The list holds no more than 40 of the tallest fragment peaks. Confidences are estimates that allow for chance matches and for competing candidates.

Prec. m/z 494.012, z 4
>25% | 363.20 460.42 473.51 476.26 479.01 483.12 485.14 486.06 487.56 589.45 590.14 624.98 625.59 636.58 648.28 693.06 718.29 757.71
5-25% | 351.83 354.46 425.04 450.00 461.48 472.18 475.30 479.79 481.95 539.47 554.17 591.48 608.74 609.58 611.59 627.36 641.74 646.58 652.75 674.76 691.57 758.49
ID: AGHDGTWAAHPGLIELVTK (90%)
Mods: none
Chemical formula: C89H137N25O26
Calculated mass: 1972.0167 Da
Bond coverage: 6 of 18
Observed mass: 1972.019 Da
Order not shown by the fragments: A1-T6, H10-L13, L16-K19
Fragment assignments: 460.42 [y4], 589.45 [y5], 554.17 [y10++], 624.98 [y12++], 718.29 [y13++], 539.47 [b6], 636.58 [b13++], 693.06 [b14++], 757.71 [b15++], 363.20 [b4-H2O or b7++]

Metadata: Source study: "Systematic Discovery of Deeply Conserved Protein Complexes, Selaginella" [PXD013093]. The sample under study is from Selaginella moellendorffii. The sample: run type: fraction series; material: green tissue; extract: native protein extract, size exclusion chromatography; fraction: SEC fraction 04. Digestion: trypsin. Instrument: Orbitrap Fusion Lumos. MS2 resolution: low (0.5 m/z tolerance).